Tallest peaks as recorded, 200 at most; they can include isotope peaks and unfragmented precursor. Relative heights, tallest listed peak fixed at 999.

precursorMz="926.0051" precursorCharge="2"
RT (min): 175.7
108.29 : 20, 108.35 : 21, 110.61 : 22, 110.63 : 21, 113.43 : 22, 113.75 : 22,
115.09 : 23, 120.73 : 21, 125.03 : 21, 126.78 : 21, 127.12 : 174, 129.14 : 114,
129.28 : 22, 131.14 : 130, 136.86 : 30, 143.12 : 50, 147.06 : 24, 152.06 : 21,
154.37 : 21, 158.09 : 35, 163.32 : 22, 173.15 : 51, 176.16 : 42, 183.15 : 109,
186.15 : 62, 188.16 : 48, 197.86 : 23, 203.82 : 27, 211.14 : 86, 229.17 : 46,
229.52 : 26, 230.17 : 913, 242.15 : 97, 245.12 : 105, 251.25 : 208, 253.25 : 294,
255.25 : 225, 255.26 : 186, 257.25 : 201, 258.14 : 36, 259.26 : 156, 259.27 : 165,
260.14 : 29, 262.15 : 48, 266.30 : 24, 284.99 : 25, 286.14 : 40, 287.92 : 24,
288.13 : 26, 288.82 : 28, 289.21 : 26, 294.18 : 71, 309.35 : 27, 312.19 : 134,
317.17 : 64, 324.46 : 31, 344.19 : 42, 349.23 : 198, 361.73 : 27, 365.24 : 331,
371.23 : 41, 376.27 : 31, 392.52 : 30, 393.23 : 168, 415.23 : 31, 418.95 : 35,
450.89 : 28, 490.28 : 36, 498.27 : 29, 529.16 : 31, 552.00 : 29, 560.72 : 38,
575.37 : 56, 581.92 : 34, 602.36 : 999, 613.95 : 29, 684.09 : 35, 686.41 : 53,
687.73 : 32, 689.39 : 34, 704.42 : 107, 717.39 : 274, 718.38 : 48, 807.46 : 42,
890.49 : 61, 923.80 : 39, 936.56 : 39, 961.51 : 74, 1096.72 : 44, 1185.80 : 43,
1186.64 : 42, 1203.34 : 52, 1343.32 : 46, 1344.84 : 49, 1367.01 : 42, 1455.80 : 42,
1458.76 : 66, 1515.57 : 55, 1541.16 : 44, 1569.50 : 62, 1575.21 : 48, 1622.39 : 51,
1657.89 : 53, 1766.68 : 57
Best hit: [TMT6plex]-YPLTWMIN[Deamidated]GIAVSR - near certain
Mods: a TMT 6/10/11-plex tag on the N-terminus and deamidation on N8
Explained intensity: 51%
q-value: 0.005
From protein: CD109 antigen (MGAL_10B009140, A0A8B6GYA0)
Position in protein: 779-792
Organism: Mytilus galloprovincialis
Neutral mass: 1849.996 Da
Order taken from the database: L3-T4, M6-I7, G9-V12, S13-R14
Identified fragments:
262.15  y2
602.36  y6
717.39  y7
961.51  y9
1458.76  y13
393.23  b1
490.28  b2
704.42  b4
890.49  b5
158.09  y1-NH3
245.12  y2-NH3
344.19  y3-NH3
415.23  y4-NH3
686.41  b4-H2O
365.24  a1
575.37  a3
242.15  GIA internal
258.14  AVS internal
286.14  IN[Deamidated]G internal
294.18  PLT-H2O internal
312.19  PLT internal
371.23  IAVS internal
498.27  PLTW internal
230.17  tag ion
127.12  tag reporter
129.14  tag reporter
131.14  tag reporter

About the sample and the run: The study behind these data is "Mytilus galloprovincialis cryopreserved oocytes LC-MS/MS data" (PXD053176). Sample source (organism): Mytilus galloprovincialis. Proteolytic enzyme: trypsin. Spectra from LTQ Orbitrap Elite.